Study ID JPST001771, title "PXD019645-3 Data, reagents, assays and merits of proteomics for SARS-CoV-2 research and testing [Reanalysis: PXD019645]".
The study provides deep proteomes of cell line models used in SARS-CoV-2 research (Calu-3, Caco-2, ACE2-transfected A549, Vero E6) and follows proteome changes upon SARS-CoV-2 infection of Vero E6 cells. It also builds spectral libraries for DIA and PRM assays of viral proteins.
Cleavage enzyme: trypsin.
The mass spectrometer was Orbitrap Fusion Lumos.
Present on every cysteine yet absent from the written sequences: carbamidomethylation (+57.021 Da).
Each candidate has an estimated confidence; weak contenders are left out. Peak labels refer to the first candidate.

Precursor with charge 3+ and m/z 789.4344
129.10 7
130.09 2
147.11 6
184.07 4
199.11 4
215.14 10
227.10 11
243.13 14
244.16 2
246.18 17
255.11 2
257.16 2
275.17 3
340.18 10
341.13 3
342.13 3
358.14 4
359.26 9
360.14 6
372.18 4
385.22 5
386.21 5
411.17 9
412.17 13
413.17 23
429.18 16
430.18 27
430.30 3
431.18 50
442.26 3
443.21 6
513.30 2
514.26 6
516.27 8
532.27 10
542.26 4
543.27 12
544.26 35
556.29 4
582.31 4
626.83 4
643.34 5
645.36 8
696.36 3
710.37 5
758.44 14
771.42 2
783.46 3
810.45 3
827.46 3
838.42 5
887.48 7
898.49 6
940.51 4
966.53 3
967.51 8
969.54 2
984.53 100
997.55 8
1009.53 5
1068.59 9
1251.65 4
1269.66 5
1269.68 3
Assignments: 984.53 y8 | 758.44 y6 | 243.13 b2 | 227.10 int. PE | 340.18 int. LPE | 532.27 y4 | 215.14 a2 | 1068.59 b10 | 645.36 y5 | 997.55 b9 | 967.51 y8-NH3 | 887.48 y7 | 129.10 y1-H2O | 514.26 y4-H2O | 443.21 b4 | 147.11 y1 | 898.49 b8 | 1269.66 b12 | 385.22 y3-H2O | 710.37 int. PELLEQ | 386.21 y3-NH3 | 582.31 int. PELLE | 556.29 b5 | 199.11 int. PE-CO | 372.18 b3 | 1251.65 b12-H2O | 783.46 b7 | 275.17 y2 | 442.26 int. EALK | 966.53 y8-H2O | 130.09 y1-NH3 | 257.16 y2-H2O
Possible identities:
1. IEEALKVDVANSLPELLEQQK [0.99]
PTMs: none
Molecular formula: C104H176N26O36
Explained intensity: 51%
Bond coverage: 16 of 20
Precursor neutral mass: 2365.281 Da
Order not shown by the fragments: I1-E2, K6-V7, N11-S12, E18-Q19